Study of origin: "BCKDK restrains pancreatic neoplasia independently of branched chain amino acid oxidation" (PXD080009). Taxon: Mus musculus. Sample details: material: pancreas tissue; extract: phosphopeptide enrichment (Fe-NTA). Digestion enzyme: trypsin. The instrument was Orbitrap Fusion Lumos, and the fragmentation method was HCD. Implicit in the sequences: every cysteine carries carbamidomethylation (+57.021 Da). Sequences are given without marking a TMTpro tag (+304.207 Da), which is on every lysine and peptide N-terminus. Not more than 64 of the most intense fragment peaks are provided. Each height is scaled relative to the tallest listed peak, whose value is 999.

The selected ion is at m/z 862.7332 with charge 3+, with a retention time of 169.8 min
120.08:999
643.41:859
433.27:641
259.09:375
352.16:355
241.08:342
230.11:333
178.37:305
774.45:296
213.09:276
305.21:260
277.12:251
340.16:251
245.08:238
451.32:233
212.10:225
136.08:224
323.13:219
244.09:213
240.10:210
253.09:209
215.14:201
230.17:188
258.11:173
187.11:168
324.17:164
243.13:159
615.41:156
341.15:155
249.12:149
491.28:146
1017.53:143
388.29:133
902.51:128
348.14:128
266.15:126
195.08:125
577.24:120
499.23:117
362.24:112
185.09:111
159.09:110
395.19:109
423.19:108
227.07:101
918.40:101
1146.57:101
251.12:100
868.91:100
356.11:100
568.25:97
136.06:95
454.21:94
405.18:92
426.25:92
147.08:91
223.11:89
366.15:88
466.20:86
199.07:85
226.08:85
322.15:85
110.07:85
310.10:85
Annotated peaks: whole tag (305.21), b1 (362.24), b2 (433.27), a4 (615.41), b4 (643.41), b5 (774.45), b6 (902.51), b7 (1017.53), b8 (1146.57)
First choice: GAPLMQDEGQES(ph)LEEELDVL [85%]
Formula: C100[13C]7H174N23[15N]2O44PS; Calculated mass: 2585.1780 Da; Bonds covered: 7 of 19; Source protein: Catenin delta 1 (Ctnnd1, E9Q8Z8); Species: Mus musculus; Precursor neutral mass: 2585.178 Da; Peptide ends: one end was not made by the enzyme; Stretches of unproven order: P3-L4, G9-L20